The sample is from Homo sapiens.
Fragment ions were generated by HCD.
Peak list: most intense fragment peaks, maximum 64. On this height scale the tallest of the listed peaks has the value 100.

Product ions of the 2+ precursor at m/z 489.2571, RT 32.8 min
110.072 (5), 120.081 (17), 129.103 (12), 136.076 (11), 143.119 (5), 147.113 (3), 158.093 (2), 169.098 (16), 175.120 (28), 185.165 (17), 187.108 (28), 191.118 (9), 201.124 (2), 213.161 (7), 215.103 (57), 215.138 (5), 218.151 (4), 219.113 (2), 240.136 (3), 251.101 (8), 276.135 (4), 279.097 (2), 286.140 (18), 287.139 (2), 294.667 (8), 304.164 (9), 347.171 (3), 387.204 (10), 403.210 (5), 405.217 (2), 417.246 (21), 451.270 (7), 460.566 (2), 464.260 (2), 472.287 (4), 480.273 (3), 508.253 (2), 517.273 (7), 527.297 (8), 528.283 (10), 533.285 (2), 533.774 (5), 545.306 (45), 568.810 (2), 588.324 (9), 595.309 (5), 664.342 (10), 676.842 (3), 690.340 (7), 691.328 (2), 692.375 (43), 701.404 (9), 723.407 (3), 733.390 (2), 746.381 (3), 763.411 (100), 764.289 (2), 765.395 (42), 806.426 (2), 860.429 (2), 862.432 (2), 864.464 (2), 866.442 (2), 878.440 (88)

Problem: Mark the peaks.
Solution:
y1 +R: 175.120
y2 +E: 304.164
y3 +L: 417.246
y4 +Q: 545.306
y5 +F: 692.375
y6 +A: 763.411
y7 +D: 878.440
b2 +VD: 215.103
b3 +A: 286.140
y1-NH3: 158.093
y2-NH3: 287.139
y4-H2O: 527.297
y4-NH3: 528.283
y6-NH3: 746.381
y7-H2O: 860.429
a2: 187.108
AF-CO internal: 191.118
AF internal: 219.113
FQ internal: 276.135
AFQ internal: 347.171
imm. F: 120.081

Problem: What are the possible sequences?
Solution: VDAFQLER
Posterior probability: 0.99

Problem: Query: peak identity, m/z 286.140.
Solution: The annotation at m/z 286.140 is b3, which stands for the first 3 residues (VDA), charge 1+.

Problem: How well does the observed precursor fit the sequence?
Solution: From the calculated m/z, 489.2562, an error of +1.9 ppm follows.